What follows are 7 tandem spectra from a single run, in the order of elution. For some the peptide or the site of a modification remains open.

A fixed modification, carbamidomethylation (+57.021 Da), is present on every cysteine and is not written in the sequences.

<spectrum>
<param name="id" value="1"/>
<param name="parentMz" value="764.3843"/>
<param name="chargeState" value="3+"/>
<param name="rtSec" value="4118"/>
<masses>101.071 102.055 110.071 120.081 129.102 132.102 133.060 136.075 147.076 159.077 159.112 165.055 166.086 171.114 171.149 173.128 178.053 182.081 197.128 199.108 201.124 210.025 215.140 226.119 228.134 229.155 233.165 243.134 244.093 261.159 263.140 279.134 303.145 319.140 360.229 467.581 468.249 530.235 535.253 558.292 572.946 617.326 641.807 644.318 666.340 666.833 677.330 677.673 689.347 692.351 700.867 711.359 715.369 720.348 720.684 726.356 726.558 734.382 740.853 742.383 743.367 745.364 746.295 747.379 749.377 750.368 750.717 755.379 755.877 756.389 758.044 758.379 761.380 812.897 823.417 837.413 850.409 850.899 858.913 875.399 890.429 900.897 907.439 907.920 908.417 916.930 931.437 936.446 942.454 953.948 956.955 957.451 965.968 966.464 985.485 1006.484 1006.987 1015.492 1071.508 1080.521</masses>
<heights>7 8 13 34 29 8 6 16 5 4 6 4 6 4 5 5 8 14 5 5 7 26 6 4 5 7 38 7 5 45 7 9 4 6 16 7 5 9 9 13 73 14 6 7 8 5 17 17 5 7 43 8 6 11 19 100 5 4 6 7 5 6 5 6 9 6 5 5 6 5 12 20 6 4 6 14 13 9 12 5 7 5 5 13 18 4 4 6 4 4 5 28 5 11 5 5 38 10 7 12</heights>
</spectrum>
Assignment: IFVVDSNDRERVNEAREEL picked at isotope +1 (99%)
Modified residues: none | Cleavages seen: 11 of 18 | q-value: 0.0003 | Measured neutral mass: 2290.131 Da (M+1 peak)
Fragment ions:
- imm. E, 102.055
- imm. F, 120.081
- y1, 132.102
- a2, 233.165
- y2-H2O, 243.134
- b2, 261.159
- b3, 360.229
- y9++, 558.292
- y5, 617.326
- b11++, 666.340
- y17+++, 677.330
- y11-NH3++, 692.351
- y11++, 700.867
- y18+++, 726.356
- y12-H2O++, 749.377
- prec-H2O+++, 758.044
- y12++, 758.379
- b14++, 837.413
- y14-NH3++, 850.409
- y14++, 858.913
- b8, 890.429
- y15-H2O++, 907.439
- y15-NH3++, 907.920
- y15-NH3++ iso1, 908.417
- y8-NH3, 942.454
- y16-H2O++, 956.955
- y16-NH3++, 957.451
- y16++, 965.968
- y16++ iso1, 966.464
- b17-NH3++, 1006.987
- b17++, 1015.492
- b18-NH3++, 1071.508
- y18-NH3++, 1080.521

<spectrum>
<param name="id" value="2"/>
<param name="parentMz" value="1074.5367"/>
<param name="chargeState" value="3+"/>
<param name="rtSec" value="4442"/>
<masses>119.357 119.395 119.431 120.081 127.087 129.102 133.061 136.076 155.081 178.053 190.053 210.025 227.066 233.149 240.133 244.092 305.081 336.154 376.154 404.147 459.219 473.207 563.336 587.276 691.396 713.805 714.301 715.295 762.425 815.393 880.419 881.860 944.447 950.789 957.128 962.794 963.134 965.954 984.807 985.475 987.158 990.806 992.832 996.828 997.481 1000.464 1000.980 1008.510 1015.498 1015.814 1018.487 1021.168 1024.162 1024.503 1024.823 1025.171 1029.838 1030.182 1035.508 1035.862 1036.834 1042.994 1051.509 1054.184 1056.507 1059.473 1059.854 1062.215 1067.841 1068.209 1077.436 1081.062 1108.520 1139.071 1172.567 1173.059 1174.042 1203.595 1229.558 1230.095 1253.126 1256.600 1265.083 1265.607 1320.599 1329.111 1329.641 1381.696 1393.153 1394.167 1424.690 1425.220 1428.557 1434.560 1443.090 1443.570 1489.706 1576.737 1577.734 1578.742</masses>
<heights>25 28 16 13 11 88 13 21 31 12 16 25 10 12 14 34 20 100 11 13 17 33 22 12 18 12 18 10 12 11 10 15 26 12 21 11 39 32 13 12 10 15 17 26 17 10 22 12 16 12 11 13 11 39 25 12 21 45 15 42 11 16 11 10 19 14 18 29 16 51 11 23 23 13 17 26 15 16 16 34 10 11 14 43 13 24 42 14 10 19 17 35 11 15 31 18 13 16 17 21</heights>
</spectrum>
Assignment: DQKSQEVEDKTRAN[Deamidated]EQLTDELAQKTTTL picked at isotope +1 (85%); DQKSQEVEDKTRANEQ[Deamidated]LTDELAQKTTTL picked at isotope +1 (5%)
Modified residues: deamidation on N14 | Cleavages seen: 16 of 27 | Organism: Homo sapiens | Measured neutral mass: 3220.588 Da (M+1 peak)
Fragment ions, assuming the first:
- b2-NH3, 227.066
- y2, 233.149
- b2, 244.092
- b4, 459.219
- y5, 563.336
- b5, 587.276
- y6, 691.396
- y7, 762.425
- b7, 815.393
- b15++, 880.419
- b8, 944.447
- b17++, 1000.980
- y18-H2O++, 1008.510
- y27+++, 1035.862
- b18-NH3++, 1042.994
- b18++, 1051.509
- b9, 1059.473
- prec-H2O+++, 1068.209
- y20++, 1139.071
- y21++, 1203.595
- b21++, 1230.095
- y22++, 1253.126
- b22-H2O++, 1256.600
- b22++, 1265.607
- b23-H2O++, 1320.599
- b23++, 1329.641
- y24++, 1381.696
- y25++, 1425.220

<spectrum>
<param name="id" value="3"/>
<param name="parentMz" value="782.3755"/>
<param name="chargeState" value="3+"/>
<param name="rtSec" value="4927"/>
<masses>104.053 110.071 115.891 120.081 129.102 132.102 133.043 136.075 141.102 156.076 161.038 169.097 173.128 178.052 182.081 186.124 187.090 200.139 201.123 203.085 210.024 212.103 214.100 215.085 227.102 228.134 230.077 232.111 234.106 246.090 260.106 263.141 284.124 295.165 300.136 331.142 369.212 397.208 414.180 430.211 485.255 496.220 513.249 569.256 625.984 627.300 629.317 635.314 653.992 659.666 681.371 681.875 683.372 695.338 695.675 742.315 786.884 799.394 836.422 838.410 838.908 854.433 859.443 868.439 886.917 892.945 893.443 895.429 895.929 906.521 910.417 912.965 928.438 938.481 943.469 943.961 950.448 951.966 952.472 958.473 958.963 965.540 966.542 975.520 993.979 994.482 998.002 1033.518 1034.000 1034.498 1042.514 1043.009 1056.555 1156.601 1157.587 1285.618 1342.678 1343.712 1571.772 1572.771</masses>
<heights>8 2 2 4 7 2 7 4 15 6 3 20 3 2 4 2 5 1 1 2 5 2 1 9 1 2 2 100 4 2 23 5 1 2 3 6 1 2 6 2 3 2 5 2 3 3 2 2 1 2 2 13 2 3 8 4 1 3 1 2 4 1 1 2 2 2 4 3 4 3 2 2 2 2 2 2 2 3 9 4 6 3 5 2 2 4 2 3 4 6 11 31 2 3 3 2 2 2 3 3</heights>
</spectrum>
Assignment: CVPAMNVNDSVTKQKFDNLY picked at isotope +2 (55%); CVPAMNVNDSVTKQ[Deamidated]KFDNLY picked at isotope +1 (20%); CVPAMNVN[Deamidated]DSVTKQKFDNLY picked at isotope +1 (10%); CVPAMNVNDSVTKQKFDN[Deamidated]LY picked at isotope +1 (10%)
Either deamidation, or the instrument picked a heavier isotope.
Measured neutral mass: 2344.105 Da (M+2 peak)
Fragment ions, assuming the first:
- imm. M, 104.053
- imm. F, 120.081
- a1, 133.043
- imm. Y, 136.075
- y1, 182.081
- a2, 232.111
- b2, 260.106
- y2, 295.165
- internal PAM, 300.136
- internal PAMN, 414.180
- internal PAMNV, 513.249
- y18+++, 695.338
- y18+++ iso1, 695.675
- y6, 799.394
- y15++, 892.945
- y15++ iso1, 893.443
- y7-NH3, 910.417
- y16++, 958.473
- b17-H2O++, 958.963
- y17++, 993.979
- y17++ iso1, 994.482
- y18-H2O++, 1033.518
- y18-NH3++, 1034.000
- y18-NH3++ iso1, 1034.498
- y18++, 1042.514
- y18++ iso1, 1043.009
- y9, 1156.601
- y13, 1571.772
- y13 iso1, 1572.771

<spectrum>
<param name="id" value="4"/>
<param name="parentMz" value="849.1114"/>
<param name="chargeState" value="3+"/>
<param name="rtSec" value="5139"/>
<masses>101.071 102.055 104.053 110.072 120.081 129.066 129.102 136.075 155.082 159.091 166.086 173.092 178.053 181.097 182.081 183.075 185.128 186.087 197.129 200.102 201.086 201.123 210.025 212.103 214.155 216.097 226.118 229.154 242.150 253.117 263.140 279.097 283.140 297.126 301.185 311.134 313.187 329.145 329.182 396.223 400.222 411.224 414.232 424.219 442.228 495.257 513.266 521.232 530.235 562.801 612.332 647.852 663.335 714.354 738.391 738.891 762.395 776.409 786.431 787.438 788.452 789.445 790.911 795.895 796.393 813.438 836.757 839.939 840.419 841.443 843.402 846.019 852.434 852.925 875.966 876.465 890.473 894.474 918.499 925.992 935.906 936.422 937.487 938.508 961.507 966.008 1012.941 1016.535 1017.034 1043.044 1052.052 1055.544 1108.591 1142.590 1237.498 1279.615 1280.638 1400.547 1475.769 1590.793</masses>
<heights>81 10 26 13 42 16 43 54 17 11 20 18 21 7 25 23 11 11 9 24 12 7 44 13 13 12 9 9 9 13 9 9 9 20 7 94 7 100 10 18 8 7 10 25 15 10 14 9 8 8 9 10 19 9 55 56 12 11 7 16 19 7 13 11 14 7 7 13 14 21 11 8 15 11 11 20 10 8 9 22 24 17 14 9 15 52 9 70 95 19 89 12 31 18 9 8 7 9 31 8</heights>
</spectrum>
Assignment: EAQIATGGIIDPVHSHRVPVDVAY picked at isotope +1 (99%)
Modified residues: none | Cleavages seen: 16 of 23 | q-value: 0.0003 | Measured neutral mass: 2544.312 Da (M+1 peak)
Fragment ions:
- imm. Q, 101.071
- a1, 102.055
- imm. H, 110.072
- imm. Y, 136.075
- a2, 173.092
- y1, 182.081
- b2-H2O, 183.075
- internal IA, 185.128
- internal PV, 197.129
- internal AQ, 200.102
- b2, 201.086
- internal QI-CO, 214.155
- internal TGG, 216.097
- internal QI, 242.150
- y2, 253.117
- b3-H2O, 311.134
- internal AQI, 313.187
- b3, 329.145
- internal TGGI, 329.182
- internal VPVD, 411.224
- a4, 414.232
- b4-H2O, 424.219
- b4, 442.228
- b5-H2O, 495.257
- b5, 513.266
- y10-H2O++, 562.801
- y6, 663.335
- y13++, 738.391
- y13++ iso1, 738.891
- y7, 762.395
- y14++, 795.895
- y14++ iso1, 796.393
- a9, 813.438
- b9, 841.443
- y15++, 852.434
- y8, 918.499
- y17++, 937.487
- y18++, 966.008
- y19++, 1016.535
- y19++ iso1, 1017.034
- y20-H2O++, 1043.044
- y20++, 1052.052
- y9, 1055.544
- y21++, 1108.591
- y10, 1142.590
- y13, 1475.769
- y14, 1590.793

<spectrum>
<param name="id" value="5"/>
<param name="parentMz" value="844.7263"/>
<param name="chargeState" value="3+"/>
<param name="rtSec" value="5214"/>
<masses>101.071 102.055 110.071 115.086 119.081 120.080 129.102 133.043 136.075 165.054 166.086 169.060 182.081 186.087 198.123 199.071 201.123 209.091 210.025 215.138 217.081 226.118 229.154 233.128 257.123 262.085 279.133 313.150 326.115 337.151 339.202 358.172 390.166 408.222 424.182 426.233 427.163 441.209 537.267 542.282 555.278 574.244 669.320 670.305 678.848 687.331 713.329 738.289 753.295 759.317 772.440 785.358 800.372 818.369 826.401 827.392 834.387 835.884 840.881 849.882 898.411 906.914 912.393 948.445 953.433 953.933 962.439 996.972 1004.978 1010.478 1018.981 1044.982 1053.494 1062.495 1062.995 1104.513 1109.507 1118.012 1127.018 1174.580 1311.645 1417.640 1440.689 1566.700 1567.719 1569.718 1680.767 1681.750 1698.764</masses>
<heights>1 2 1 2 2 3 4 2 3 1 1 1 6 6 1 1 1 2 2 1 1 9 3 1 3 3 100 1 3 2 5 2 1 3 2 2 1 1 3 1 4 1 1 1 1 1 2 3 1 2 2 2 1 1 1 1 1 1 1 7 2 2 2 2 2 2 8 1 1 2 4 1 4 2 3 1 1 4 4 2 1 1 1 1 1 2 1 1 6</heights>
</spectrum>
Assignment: ANATTDLMKLDHEEEPQLSEPY picked at isotope +1 (99%)
Modified residues: none | Cleavages seen: 15 of 21 | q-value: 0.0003 | Organism: Homo sapiens | Measured neutral mass: 2531.157 Da (M+1 peak)
Fragment ions:
- imm. Q, 101.071
- imm. E, 102.055
- imm. H, 110.071
- imm. Y, 136.075
- b2-NH3, 169.060
- y1, 182.081
- b2, 186.087
- internal PQ-CO, 198.123
- internal TD-H2O, 199.071
- internal LS, 201.123
- internal TD, 217.081
- internal PQ, 226.118
- b3, 257.123
- y2, 279.133
- internal PQL, 339.202
- b4, 358.172
- y3-H2O, 390.166
- internal PQLS, 426.233
- b5-H2O, 441.209
- internal PQLSE, 555.278
- b6, 574.244
- b7-H2O, 669.320
- b7-NH3, 670.305
- b7, 687.331
- b14++, 785.358
- b8, 818.369
- b15-H2O++, 840.881
- b15++, 849.882
- b16++, 898.411
- b17-H2O++, 953.433
- b17-NH3++, 953.933
- y8, 962.439
- b18++, 1018.981
- b19-H2O++, 1053.494
- b19++, 1062.495
- b19++ iso1, 1062.995
- b20-H2O++, 1118.012
- b20++, 1127.018
- b11, 1174.580
- b12, 1311.645
- b14, 1569.718
- b15, 1698.764

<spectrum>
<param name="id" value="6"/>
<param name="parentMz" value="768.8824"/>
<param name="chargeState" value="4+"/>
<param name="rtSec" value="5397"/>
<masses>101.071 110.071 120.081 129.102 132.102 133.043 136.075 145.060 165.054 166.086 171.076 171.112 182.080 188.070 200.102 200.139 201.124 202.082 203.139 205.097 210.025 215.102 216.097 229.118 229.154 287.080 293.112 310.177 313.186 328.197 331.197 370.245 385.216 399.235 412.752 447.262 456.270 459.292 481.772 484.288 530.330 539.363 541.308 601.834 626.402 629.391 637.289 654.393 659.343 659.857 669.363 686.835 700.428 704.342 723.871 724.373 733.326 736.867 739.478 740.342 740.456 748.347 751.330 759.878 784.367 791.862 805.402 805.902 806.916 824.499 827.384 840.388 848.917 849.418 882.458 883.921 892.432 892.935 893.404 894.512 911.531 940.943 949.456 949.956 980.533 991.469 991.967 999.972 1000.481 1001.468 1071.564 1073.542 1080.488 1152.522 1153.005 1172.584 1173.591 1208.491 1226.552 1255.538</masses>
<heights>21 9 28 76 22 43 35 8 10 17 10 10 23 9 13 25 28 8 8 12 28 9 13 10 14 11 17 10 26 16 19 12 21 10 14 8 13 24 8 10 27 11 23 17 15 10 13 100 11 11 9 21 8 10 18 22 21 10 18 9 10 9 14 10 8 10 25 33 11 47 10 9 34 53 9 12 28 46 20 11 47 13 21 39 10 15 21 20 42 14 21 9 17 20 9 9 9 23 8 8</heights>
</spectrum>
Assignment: DIRVGLIGSCTNSSYEDMGRSAAVAKQAL picked at isotope +3 (50%); DIRVGLIGSCTN[Deamidated]SSYEDMGRSAAVAKQAL picked at isotope +2 (45%)
Either deamidation, or the instrument picked a heavier isotope.
Organism: Homo sapiens | Measured neutral mass: 3071.500 Da (M+3 peak)
Fragment ions, assuming the first:
- imm. Q, 101.071
- y1, 132.102
- imm. C(cam), 133.043
- imm. Y, 136.075
- a2, 201.124
- y2, 203.139
- b2, 229.118
- y3-H2O, 313.186
- internal AKQ, 328.197
- y3, 331.197
- internal AVAK, 370.245
- b3, 385.216
- internal AKQA, 399.235
- b8++, 412.752
- b9-H2O++, 447.262
- b9++, 456.270
- y4, 459.292
- b4, 484.288
- y5, 530.330
- b5, 541.308
- y12++, 601.834
- a6, 626.402
- y6, 629.391
- b6, 654.393
- y13++, 659.343
- y7, 700.428
- y14++, 723.871
- y14++ iso1, 724.373
- y15++, 805.402
- y15++ iso1, 805.902
- b8, 824.499
- y16++, 848.917
- y16++ iso1, 849.418
- y17-NH3++, 883.921
- y17++, 892.432
- y17++ iso1, 892.935
- b9-NH3, 894.512
- b9, 911.531
- y18-NH3++, 940.943
- y18++, 949.456
- y18++ iso1, 949.956
- y19-NH3++, 991.469
- y19-NH3++ iso1, 991.967
- y19++, 999.972
- y19++ iso1, 1000.481
- b10, 1071.564

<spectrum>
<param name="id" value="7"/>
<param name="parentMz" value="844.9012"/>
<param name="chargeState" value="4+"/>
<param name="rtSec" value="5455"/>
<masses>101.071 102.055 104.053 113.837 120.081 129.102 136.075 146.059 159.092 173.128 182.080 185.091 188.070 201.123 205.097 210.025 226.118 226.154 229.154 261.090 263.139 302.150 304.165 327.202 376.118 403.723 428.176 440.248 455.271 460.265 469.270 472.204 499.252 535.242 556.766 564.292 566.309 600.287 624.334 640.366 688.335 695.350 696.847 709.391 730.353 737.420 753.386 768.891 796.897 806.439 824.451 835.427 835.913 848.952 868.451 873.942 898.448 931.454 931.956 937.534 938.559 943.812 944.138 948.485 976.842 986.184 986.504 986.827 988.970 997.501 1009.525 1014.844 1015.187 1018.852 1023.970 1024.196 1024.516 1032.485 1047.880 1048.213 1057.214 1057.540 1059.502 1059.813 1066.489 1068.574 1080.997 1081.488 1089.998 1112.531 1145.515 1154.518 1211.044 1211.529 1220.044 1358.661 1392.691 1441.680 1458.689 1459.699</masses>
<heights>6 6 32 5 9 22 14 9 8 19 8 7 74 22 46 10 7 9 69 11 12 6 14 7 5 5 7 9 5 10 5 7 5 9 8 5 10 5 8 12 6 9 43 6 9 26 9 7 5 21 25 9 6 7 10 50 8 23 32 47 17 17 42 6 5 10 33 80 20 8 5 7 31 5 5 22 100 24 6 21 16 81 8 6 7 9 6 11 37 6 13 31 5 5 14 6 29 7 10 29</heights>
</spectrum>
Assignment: LSPKVDPSLMEDSDDGPSLPTKQNEEFRPF picked at isotope +1 (90%)
Modified residues: none | Cleavages seen: 18 of 29 | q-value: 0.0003 | Organism: Homo sapiens | Measured neutral mass: 3375.576 Da (M+1 peak)
Fragment ions:
- imm. Q, 101.071
- imm. E, 102.055
- imm. M, 104.053
- imm. F, 120.081
- a2, 173.128
- b2, 201.123
- y2, 263.139
- internal PTK, 327.202
- internal MED, 376.118
- b8-H2O++, 403.723
- internal PKVD, 440.248
- b9-H2O++, 460.265
- b9++, 469.270
- y4, 566.309
- internal PKVDPS, 624.334
- b6, 640.366
- y11-NH3++, 688.335
- y5, 695.350
- y11++, 696.847
- b7, 737.420
- y12++, 753.386
- y13++, 796.897
- b8-H2O, 806.439
- b8, 824.451
- y15++, 873.942
- y16++, 931.454
- y16++ iso1, 931.956
- b9, 937.534
- y17++, 988.970
- y18-NH3++, 1023.970
- y18++, 1032.485
- y8, 1066.489
- b10, 1068.574
- y19-H2O++, 1080.997
- y19-NH3++, 1081.488
- y19++, 1089.998
- y20-H2O++, 1145.515
- y20++, 1154.518
- y21-H2O++, 1211.044
- y21-NH3++, 1211.529
- y21++, 1220.044
- y11, 1392.691

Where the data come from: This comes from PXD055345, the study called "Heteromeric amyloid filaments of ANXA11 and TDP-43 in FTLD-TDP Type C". Species: Homo sapiens. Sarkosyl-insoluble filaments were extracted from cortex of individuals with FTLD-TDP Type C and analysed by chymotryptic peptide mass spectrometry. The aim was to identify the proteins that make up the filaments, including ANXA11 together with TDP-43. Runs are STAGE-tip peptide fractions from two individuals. Sample conditions: material: prefrontal cortex, sarkosyl-insoluble filament extract; clinical group: FTLD-TDP type C; extract: sarkosyl-insoluble, chymotrypsin digest; fraction: 1. The digesting enzyme was chymotrypsin. Instrument: Q Exactive Plus (fragmentation by HCD).